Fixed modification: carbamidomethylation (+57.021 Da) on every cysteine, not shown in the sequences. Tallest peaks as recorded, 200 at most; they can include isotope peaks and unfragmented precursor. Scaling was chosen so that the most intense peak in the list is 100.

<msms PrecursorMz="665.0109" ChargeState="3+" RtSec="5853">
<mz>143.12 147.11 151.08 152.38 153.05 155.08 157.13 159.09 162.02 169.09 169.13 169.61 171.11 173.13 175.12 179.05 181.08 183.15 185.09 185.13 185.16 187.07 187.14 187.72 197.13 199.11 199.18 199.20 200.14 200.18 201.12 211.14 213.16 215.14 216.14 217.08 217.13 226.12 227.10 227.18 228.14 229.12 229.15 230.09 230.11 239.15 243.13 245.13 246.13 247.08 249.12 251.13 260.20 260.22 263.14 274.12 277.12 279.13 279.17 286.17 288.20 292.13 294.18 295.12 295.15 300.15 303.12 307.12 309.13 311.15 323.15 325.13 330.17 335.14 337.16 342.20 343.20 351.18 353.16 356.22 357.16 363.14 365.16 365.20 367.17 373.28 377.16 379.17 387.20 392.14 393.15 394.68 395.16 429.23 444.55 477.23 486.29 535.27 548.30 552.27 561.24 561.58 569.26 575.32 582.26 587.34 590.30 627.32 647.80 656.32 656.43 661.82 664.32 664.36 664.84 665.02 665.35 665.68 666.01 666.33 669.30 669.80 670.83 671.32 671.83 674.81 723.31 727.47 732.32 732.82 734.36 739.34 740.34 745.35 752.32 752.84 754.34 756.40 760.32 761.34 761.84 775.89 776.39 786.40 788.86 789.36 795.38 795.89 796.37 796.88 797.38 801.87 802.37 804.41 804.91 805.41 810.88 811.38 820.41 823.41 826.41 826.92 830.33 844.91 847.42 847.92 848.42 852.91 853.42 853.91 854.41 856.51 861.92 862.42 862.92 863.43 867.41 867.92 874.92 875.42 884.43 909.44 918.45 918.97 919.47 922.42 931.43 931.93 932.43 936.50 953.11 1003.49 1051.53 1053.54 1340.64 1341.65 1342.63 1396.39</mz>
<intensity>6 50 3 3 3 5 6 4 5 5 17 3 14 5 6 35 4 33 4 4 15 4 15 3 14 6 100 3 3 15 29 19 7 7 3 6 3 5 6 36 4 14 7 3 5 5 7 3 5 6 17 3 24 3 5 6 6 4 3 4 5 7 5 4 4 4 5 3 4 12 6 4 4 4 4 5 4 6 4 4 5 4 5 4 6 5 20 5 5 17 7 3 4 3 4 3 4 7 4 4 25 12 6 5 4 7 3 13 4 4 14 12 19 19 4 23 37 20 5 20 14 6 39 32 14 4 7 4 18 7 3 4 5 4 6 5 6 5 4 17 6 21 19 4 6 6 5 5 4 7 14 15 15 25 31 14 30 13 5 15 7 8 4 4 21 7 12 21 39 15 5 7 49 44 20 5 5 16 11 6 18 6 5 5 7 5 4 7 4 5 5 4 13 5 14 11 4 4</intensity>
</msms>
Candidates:
#1 IIDTPIPFSDEAPSVLIK with a calcium ion in place of two protons (+37.947 Da) (unlocalised) (confidence 0.90)
Protein's organism: Giardia intestinalis
Observed mass: 1992.011 Da
Ions assigned: y1 at 147.11 | y3^2 at 187.14 | a2 at 199.18 | a2 isotope at 200.18 | b2 at 227.18 | y2 at 260.20 | IDT internal at 330.17 | b3 at 342.20 | y3 at 373.28 | y17^3 at 627.32 | y6 at 656.43 | y12-H2O^2 at 661.82 | y12^2 at 670.83 | y12^2 isotope at 671.32 | y12^2 2nd isotope at 671.83 | y7 at 727.47 | y14^2 at 775.89 | y14^2 isotope at 776.39 | y15^2 at 826.41 | y8 at 856.51 | y16-H2O^2 at 874.92 | y16-H2O^2 isotope at 875.42 | y12 at 1340.64 | y12 isotope at 1341.65

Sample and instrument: The sample is from Giardia lamblia ATCC 50803. enzyme=trypsin. Fragmentation by HCD; spectra measured on Q Exactive Plus.